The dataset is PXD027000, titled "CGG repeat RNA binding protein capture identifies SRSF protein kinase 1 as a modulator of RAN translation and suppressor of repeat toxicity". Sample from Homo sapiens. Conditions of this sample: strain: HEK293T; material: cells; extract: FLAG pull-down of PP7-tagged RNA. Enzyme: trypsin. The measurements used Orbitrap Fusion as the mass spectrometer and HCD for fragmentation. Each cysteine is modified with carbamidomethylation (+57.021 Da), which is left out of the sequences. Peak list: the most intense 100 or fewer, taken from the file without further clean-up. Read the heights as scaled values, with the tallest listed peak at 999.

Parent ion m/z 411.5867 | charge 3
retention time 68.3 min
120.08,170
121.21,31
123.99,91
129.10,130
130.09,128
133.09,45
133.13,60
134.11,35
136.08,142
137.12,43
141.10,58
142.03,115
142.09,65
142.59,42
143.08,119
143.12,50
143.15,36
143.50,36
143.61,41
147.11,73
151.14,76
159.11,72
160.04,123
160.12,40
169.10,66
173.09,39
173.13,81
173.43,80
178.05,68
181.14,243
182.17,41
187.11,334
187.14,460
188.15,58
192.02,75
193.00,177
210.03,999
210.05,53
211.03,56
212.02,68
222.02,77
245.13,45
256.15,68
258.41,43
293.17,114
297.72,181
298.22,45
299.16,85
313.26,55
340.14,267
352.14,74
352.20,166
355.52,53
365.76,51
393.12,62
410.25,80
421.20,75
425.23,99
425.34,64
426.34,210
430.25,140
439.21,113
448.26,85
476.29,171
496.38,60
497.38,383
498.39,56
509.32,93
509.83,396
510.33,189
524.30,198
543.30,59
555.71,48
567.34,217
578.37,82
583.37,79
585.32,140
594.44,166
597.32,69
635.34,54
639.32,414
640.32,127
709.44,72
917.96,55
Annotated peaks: 181.14 y1, 313.26 y2, 426.34 y3, 497.38 y4, 594.44 y5, 297.72 y5++, 509.83 y8++, 524.30 b4, 639.32 b5, 187.11 a2, 425.23 internal FR(+6)D, 120.08 imm(F), 298.22 y5++ iso1, 498.39 y4 iso1, 510.33 y8++ iso1, 640.32 b5 iso1
Assignment: DVFR(+6)DPALK(+4)R(+6) - 0.99
Chemical formula: C42[13C]12H85[2H]4N17O15; Theoretical neutral mass: 1231.7378 Da; Matched intensity: 32%; Backbone bonds with an ion: 7 of 9; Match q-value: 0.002; Protein: Large ribosomal subunit protein eL27 (RPL27, P61353); Observed mass: 1231.738 Da; Order not shown by the fragments: D1-V2, F3-R4